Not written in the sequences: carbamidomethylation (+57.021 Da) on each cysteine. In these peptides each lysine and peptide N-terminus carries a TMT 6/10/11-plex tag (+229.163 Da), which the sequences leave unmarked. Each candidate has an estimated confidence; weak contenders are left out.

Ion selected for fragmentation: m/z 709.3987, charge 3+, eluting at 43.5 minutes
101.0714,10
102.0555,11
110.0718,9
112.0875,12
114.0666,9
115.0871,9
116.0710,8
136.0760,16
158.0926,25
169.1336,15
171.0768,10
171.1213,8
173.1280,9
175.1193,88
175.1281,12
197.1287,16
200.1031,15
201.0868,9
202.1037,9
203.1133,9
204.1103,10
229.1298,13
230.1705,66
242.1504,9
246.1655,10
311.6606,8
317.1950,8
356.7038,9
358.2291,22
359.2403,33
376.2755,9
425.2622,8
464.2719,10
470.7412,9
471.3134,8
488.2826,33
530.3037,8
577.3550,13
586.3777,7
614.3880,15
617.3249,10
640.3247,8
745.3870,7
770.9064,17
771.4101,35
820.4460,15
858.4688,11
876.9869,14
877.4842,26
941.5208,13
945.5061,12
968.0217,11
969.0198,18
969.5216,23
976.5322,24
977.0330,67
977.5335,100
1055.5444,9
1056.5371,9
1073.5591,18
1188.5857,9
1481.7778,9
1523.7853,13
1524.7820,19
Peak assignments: no assignments
Leading candidate: not identified
Measured neutral mass: 2125.174 Da

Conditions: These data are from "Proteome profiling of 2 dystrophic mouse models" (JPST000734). Sampled organism(s): Mus musculus. Sample details: strain: C57BL/6 background; material: tibialis anterior muscle; health: mixed: healthy and Duchenne muscular dystrophy models; time: 16 weeks of age; multiplexed genotypes: wild type, mdx, mdx52 (3 mice each); fraction: IEF fraction 62. Digestion protease: trypsin. MS2 spectra: HCD, acquired on Q Exactive.